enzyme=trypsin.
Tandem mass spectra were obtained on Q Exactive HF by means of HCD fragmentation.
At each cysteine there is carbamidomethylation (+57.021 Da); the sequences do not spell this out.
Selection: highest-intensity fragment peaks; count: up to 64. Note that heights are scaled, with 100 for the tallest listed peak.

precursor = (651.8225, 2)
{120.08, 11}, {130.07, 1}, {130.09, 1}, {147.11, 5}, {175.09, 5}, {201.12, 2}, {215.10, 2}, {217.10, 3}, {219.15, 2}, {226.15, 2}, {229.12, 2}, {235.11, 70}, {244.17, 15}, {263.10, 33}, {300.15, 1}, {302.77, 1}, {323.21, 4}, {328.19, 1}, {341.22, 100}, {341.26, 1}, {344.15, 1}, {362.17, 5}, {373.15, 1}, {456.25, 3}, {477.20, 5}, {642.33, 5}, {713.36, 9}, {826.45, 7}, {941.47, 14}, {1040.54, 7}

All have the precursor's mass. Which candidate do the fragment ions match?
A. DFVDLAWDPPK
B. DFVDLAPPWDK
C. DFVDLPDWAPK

A, that is, DFVDLAWDPPK. Count the b and y ions that match: 12 for A, 9 for B and 9 for C.

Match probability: 99%
Explained peaks: y3 at 341.22, a2 at 235.11, b2 at 263.10, y2 at 244.17, y8 at 941.47, imm F at 120.08, y6 at 713.36, y9 at 1040.54, y7 at 826.45, y5 at 642.33, b3 at 362.17, y1 at 147.11, b4 at 477.20, y3-H2O at 323.21, y4 at 456.25, y2-H2O at 226.15, int. VD at 215.10, int. DL at 229.12, int. DL-CO at 201.12, int. VDL at 328.19, int. DLA at 300.15, y1-NH3 at 130.09, int. AWD at 373.15